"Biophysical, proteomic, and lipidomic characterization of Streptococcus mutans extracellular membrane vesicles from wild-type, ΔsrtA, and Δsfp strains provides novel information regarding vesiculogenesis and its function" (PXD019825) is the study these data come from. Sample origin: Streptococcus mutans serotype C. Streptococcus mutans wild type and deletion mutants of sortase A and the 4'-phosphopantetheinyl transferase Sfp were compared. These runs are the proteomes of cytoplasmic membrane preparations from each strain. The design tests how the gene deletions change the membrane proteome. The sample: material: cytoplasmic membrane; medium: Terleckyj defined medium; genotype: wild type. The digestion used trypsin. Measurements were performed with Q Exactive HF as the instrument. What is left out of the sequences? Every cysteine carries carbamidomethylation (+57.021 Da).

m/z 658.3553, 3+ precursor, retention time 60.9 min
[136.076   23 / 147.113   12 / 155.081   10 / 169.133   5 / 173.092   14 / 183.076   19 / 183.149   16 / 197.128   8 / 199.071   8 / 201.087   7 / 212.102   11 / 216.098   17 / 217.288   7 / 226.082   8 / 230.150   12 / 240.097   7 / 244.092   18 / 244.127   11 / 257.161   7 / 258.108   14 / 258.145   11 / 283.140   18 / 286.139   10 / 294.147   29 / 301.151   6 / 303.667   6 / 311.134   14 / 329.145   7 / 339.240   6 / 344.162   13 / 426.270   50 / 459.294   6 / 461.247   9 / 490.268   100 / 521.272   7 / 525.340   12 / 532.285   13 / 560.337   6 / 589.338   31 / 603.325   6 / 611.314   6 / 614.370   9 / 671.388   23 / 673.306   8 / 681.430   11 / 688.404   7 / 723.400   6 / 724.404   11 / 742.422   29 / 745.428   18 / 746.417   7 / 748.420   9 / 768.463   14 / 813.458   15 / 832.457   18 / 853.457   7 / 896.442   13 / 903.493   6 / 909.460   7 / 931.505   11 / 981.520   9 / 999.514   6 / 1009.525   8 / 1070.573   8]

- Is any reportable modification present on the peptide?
  Yes. The peptide carries the following: oxidation on M20.

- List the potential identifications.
  1. EAGAPIKGFAGAASGVVPVM(+15.99)K: secure

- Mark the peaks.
  147.113 = y1 | 294.147 = y2 | 490.268 = y4 | 589.338 = y5 | 688.404 = y6 | 745.428 = y7 | 832.457 = y8 | 903.493 = y9 | 201.087 = b2 | 258.108 = b3 | 329.145 = b4 | 724.404 = b8 | 999.514 = b11 | 1070.573 = b12 | 230.150 = y2-CH4SO | 426.270 = y4-CH4SO | 525.340 = y5-CH4SO | 671.388 = y6-NH3 | 681.430 = y7-CH4SO | 768.463 = y8-CH4SO | 183.076 = b2-H2O | 240.097 = b3-H2O | 311.134 = b4-H2O | 521.272 = b6-H2O | 853.457 = b9-H2O | 981.520 = b11-H2O | 173.092 = a2 | 301.151 = a4 | 169.133 = VP-CO internal | 197.128 = VP internal | 216.098 = ASG internal | 244.127 = SGV internal | 339.240 = PIK internal | 344.162 = PVM(+15.99) internal | 614.370 = PIKGFA internal

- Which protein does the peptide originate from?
  Ribonucleoside-diphosphate reductase (nrdE, A0AAX1K5T3), residues 210 to 230.